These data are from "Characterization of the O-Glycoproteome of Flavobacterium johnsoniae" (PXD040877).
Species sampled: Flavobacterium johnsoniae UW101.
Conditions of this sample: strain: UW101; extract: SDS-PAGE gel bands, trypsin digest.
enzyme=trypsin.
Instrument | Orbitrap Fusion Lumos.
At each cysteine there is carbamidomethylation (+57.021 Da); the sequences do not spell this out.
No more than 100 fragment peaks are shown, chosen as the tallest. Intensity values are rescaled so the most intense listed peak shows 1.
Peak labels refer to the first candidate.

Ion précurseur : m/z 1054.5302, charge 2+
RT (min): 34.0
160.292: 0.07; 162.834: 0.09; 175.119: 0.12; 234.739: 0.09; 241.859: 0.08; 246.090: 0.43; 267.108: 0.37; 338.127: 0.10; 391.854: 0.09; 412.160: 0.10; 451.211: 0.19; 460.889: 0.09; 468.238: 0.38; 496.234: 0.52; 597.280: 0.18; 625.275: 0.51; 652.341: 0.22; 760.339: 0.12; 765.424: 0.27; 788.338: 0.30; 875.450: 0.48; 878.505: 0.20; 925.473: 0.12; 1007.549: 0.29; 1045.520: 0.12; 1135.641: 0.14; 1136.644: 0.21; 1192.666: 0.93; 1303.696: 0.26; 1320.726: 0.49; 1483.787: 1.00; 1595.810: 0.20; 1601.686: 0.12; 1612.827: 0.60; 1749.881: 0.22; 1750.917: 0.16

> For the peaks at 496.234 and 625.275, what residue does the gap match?
Subtraction gives 129.041, which matches the residue mass of glutamate (E) (129.043).

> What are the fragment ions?
1483.787: y13 | 1192.666: y11 | 1612.827: y14 | 496.234: b4 | 625.275: b5 | 1320.726: y12 | 875.450: y15^2+ | 246.090: b2 | 468.238: a4 | 267.108: internal-HE | 788.338: b6 | 1007.549: y9 | 765.424: y7 | 1303.696: y12-NH3 | 1749.881: y15 | 652.341: y6 | 1595.810: y14-NH3 | 878.505: y8 | 597.280: a5 | 1135.641: y10 | 1045.520: precursor-H2O^2+ | 175.119: y1 | 760.339: a6

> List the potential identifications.
1. MNIHEYQGKEILASYGVR (prob. 99%)

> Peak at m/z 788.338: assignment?
The signal at m/z 788.338 corresponds to b6, namely the first 6 residues (MNIHEY), charge 1+.